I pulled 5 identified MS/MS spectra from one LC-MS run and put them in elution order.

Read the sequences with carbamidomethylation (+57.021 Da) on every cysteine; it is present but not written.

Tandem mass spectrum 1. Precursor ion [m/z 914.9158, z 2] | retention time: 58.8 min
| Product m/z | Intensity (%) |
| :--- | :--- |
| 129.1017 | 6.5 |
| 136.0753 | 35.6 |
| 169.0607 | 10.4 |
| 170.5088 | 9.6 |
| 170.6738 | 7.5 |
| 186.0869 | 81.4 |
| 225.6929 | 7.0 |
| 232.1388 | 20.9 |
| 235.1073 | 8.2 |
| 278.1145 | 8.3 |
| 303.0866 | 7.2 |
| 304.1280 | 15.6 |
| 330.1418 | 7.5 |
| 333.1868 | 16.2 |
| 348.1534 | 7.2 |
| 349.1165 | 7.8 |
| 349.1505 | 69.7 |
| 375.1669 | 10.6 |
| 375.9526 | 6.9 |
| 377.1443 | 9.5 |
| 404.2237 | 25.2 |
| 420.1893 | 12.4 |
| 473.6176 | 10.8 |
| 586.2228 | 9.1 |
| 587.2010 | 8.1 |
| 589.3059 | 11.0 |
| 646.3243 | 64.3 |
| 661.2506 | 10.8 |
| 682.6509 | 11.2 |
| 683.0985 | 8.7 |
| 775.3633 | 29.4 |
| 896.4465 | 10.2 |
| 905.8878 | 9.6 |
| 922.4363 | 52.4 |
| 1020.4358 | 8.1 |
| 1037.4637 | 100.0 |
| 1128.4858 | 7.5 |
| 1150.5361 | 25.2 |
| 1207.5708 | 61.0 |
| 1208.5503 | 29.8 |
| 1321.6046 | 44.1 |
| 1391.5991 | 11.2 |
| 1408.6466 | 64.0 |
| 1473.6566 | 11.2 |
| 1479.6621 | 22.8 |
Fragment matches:
- 136.0753: Imm-Y
- 169.0607: b2-NH3
- 186.0869: b2
- 232.1388: y2
- 235.1073: internal YA
- 278.1145: internal NY
- 330.1418: internal ASNG
- 333.1868: y3
- 349.1505: b3
- 404.2237: y4
- 420.1893: b4
- 589.3059: y6
- 646.3243: y7
- 661.2506: b7-NH3
- 775.3633: y8
- 905.8878: prec-NH3^2+
- 922.4363: y9
- 1020.4358: y10-NH3
- 1037.4637: y10
- 1150.5361: y11
- 1207.5708: y12
- 1321.6046: y13
- 1391.5991: y14-NH3
- 1408.6466: y14
- 1479.6621: y15
Proposed peptides:
1) ANYASNGIDFEGGQATGR isolated at M+1, very strong, 99%
Share of listed intensity explained: 80% | Protein's organism: Marchantia polymorpha | Measured neutral mass: 1827.817 Da (M+1 peak) | Residues whose order the peaks leave open: A1-N2, G13-Q14, G17-R18

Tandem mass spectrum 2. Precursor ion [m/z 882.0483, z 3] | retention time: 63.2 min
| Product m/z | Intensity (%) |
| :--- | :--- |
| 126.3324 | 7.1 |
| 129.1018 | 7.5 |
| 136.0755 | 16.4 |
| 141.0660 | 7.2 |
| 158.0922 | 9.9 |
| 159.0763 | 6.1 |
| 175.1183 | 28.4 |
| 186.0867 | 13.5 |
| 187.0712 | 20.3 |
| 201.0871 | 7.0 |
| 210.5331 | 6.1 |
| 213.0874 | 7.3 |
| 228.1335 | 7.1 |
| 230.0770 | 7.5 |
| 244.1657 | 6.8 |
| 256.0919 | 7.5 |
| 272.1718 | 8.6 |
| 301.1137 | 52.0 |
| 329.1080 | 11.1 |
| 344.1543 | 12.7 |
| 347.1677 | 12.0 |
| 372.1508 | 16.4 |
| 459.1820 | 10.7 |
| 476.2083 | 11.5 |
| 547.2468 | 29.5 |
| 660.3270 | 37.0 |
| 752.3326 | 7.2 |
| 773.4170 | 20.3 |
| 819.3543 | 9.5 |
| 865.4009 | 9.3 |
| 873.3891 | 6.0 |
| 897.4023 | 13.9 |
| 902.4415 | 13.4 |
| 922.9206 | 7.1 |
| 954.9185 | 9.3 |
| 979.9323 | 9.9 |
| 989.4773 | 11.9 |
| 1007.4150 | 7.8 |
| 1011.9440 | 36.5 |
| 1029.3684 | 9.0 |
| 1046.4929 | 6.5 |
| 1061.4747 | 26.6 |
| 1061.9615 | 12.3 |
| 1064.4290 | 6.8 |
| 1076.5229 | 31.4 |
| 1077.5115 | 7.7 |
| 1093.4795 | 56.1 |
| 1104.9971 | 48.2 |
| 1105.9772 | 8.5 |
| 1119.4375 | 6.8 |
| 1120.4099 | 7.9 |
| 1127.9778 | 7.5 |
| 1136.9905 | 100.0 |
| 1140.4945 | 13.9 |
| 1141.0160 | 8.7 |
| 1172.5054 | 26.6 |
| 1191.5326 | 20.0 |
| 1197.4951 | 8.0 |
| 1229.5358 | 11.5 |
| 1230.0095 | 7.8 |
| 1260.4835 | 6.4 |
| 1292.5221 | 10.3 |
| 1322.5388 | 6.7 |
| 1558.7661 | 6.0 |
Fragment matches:
- 136.0755: Imm-Y
- 158.0922: y1-NH3
- 159.0763: a2
- 175.1183: y1
- 186.0867: internal NA
- 187.0712: b2
- 201.0871: internal AE
- 230.0770: internal DN
- 301.1137: b3
- 344.1543: a4
- 347.1677: y3
- 372.1508: b4
- 459.1820: b5
- 476.2083: y4
- 547.2468: y5
- 660.3270: y6
- 773.4170: y7
- 819.3543: y15^2+
- 897.4023: y16^2+
- 902.4415: y8
- 922.9206: y17-CH4SO^2+
- 954.9185: y17^2+
- 989.4773: y9
- 1007.4150: b9
- 1011.9440: y18^2+
- 1061.4747: y19-CH4SO^2+
- 1076.5229: y10
- 1093.4795: y19^2+
- 1104.9971: y20-CH4SO^2+
- 1127.9778: y20-H2O^2+
- 1136.9905: y20^2+
- 1140.4945: b21-H2O^2+
- 1172.5054: y21^2+
- 1191.5326: y11
- 1229.5358: y22^2+
- 1322.5388: b12
Proposed peptides:
1) ADNASYNDRPM[+15.9949]AMDSSEIIAEGDR, strong, 90%
2) ADNASYNDRPMAM[+15.9949]DSSEIIAEGDR, very weak, 5%
Share of listed intensity explained: 78% | Protein's organism: Marchantia polymorpha | Measured neutral mass: 2643.123 Da | Peptide ends: one end was not made by the enzyme | Residues whose order the peaks leave open: A1-D2, P10-A12, G22-D23

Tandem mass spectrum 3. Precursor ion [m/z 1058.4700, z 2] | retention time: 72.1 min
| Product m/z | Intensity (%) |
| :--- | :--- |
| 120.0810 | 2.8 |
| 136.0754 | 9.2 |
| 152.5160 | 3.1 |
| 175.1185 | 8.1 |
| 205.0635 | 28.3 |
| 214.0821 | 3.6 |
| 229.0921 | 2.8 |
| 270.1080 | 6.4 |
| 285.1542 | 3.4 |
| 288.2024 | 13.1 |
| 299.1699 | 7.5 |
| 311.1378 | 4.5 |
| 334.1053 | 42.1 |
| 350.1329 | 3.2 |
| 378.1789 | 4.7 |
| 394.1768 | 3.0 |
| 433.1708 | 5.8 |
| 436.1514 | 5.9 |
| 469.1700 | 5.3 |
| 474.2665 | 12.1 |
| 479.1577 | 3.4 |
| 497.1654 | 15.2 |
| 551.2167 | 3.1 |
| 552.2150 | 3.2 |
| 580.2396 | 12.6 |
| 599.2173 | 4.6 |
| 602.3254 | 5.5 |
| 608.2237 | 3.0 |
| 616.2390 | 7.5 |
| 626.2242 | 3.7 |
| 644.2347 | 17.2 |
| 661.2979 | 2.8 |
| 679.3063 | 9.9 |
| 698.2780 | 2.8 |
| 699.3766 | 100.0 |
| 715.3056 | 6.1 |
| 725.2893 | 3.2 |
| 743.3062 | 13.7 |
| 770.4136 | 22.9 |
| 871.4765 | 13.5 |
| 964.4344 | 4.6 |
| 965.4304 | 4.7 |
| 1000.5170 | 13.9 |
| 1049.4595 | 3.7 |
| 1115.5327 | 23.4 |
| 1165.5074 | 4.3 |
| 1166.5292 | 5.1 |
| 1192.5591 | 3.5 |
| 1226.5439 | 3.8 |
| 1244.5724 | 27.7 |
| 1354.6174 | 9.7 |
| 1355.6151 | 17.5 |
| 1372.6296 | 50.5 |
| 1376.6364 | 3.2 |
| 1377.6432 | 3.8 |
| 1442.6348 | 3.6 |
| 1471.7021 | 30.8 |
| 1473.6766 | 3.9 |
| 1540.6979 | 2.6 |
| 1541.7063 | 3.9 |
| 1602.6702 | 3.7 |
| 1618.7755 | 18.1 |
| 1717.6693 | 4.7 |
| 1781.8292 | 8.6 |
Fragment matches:
- 120.0810: Imm-F
- 136.0754: Imm-Y
- 175.1185: y1
- 205.0635: b2
- 270.1080: b3-CH4SO
- 288.2024: y2
- 311.1378: internal YF
- 334.1053: b3
- 350.1329: internal GEY
- 433.1708: b4-CH4SO
- 474.2665: y4
- 479.1577: b4-H2O
- 497.1654: b4
- 580.2396: b5-CH4SO
- 602.3254: y6
- 616.2390: a5
- 626.2242: b5-H2O
- 644.2347: b5
- 679.3063: b6-CH4SO
- 699.3766: y7
- 715.3056: a6
- 725.2893: b6-H2O
- 743.3062: b6
- 770.4136: y8
- 1049.4595: prec-NH3^2+
- 1115.5327: y11
- 1244.5724: y12
- 1354.6174: y13-H2O
- 1355.6151: y13-NH3
- 1372.6296: y13
- 1471.7021: y14
- 1618.7755: y15
- 1781.8292: y16
Proposed peptides:
1) M[+15.9949]GEYFVQEDETAPGAGEIR isolated at M+1, very strong, 99%
Share of listed intensity explained: 79% | Protein's organism: Marchantia polymorpha | Measured neutral mass: 2114.925 Da (M+1 peak) | Residues whose order the peaks leave open: M1-G2, D9-T11, G14-A15, G16-E17

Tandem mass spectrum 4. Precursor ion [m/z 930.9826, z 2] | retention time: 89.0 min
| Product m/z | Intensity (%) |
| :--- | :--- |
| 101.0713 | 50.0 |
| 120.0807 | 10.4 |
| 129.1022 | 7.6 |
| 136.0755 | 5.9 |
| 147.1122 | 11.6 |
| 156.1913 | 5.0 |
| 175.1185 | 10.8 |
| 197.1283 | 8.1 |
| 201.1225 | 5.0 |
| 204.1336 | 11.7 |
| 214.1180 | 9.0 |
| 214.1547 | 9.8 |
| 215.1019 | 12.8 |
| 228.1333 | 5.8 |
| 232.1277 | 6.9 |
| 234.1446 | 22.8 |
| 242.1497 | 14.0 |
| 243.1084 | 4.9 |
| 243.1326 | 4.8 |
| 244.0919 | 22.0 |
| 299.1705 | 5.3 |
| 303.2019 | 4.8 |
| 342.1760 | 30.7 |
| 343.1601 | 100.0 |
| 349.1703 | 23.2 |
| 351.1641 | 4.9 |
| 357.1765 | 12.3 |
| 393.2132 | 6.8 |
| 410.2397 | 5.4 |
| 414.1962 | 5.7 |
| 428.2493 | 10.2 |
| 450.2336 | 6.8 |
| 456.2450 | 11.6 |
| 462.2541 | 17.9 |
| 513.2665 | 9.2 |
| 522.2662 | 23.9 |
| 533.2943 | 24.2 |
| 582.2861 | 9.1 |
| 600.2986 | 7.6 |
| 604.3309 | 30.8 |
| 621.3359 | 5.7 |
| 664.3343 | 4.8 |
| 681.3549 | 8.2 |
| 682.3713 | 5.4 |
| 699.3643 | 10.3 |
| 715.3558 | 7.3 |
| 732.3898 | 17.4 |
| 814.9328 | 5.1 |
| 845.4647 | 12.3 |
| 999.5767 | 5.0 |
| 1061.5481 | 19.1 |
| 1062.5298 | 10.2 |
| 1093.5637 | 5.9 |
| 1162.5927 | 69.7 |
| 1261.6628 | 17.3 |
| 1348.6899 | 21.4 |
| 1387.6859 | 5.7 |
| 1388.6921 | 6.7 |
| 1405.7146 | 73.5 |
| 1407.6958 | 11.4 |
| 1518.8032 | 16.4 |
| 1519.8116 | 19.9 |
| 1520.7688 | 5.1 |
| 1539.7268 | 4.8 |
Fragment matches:
- 101.0713: Imm-Q
- 129.1022: y1-H2O
- 147.1122: y1
- 201.1225: internal VT
- 214.1547: internal QI-CO
- 215.1019: b2
- 234.1446: y2
- 242.1497: internal QI
- 244.0919: internal N[+0.9840]Q
- 299.1705: internal QIG
- 343.1601: b3
- 349.1703: y3
- 357.1765: internal N[+0.9840]QI
- 414.1962: internal N[+0.9840]QIG
- 428.2493: a4
- 456.2450: b4
- 462.2541: y4
- 513.2665: b5
- 522.2662: y10-H2O^2+
- 533.2943: y5
- 582.2861: b6-H2O
- 600.2986: b6
- 604.3309: y6
- 681.3549: b7-H2O
- 699.3643: b7
- 715.3558: y7-NH3
- 732.3898: y7
- 814.9328: y16-H2O^2+
- 845.4647: y8
- 1061.5481: y10
- 1162.5927: y11
- 1261.6628: y12
- 1348.6899: y13
- 1387.6859: y14-H2O
- 1388.6921: y14-NH3
- 1405.7146: y14
- 1518.8032: y15
- 1519.8116: y15 13C
Proposed peptides:
1) VN[+0.9840]QIGSVTESIQAALDSK, strong, 90%
2) VNQ[+0.9840]IGSVTESIQAALDSK, very weak, 5%
Share of listed intensity explained: 79% | Protein's organism: Marchantia polymorpha | Measured neutral mass: 1859.951 Da | Residues whose order the peaks leave open: V1-N2, E9-S10

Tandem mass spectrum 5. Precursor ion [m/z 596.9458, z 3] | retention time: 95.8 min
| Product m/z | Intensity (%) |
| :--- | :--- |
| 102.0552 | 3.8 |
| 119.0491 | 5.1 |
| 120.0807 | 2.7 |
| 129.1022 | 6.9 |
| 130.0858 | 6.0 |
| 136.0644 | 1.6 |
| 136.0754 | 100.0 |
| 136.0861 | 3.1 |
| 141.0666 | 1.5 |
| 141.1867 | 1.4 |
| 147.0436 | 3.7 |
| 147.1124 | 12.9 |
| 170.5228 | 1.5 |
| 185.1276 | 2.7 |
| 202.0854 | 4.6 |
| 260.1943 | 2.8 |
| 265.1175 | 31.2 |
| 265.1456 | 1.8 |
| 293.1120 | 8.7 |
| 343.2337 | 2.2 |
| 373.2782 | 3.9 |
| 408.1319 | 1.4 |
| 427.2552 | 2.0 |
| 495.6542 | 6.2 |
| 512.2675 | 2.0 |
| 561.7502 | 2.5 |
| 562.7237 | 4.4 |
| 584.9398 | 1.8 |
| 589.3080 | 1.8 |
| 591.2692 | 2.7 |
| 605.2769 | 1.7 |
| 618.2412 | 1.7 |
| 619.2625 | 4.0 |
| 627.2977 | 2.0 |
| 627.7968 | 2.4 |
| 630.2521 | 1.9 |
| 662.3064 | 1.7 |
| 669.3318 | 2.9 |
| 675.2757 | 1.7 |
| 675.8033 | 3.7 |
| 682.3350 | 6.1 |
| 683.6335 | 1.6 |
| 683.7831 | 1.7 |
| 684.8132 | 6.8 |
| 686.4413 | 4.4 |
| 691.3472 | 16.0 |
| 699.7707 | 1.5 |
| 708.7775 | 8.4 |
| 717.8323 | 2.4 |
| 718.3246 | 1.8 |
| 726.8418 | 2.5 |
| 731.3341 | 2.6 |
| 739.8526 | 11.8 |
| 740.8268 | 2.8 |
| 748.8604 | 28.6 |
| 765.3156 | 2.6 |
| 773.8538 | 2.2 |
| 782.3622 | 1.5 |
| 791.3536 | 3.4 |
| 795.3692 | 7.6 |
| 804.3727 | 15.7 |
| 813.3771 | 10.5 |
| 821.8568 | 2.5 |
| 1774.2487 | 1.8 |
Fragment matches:
- 102.0552: Imm-E
- 129.1022: y1-H2O
- 130.0858: y1-NH3
- 136.0754: Imm-Y
- 147.1124: y1
- 185.1276: internal LA
- 260.1943: y2
- 265.1175: a2
- 293.1120: b2
- 373.2782: y3
- 427.2552: internal LALE
- 512.2675: y9^2+
- 589.3080: y11-H2O^2+
- 591.2692: prec-NH3^3+
- 682.3350: y13-H2O^2+
- 686.4413: y6
- 691.3472: y13^2+
- 739.8526: y14-H2O^2+
- 748.8604: y14^2+
- 804.3727: y15-H2O^2+
- 813.3771: y15^2+
Proposed peptides:
1) YEDGETAADLALELLK with a calcium ion in place of two protons (+37.947 Da) (unlocalised), strong, 90%
Protein's organism: Marchantia polymorpha | Measured neutral mass: 1787.816 Da

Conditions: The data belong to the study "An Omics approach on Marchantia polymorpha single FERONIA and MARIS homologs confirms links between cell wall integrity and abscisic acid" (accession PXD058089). Origin (species): Marchantia polymorpha. Sample details: run type: fraction series; material: thallus with rhizoids; pooled conditions: Tak-1, Tak-2, Mpfer-1, Mpmri-1; extract: strong cation exchange fractionation; fraction: SCX fraction 5. The peptides result from digestion with trypsin. Instrument used: Q Exactive Plus. Fragmentation used: HCD.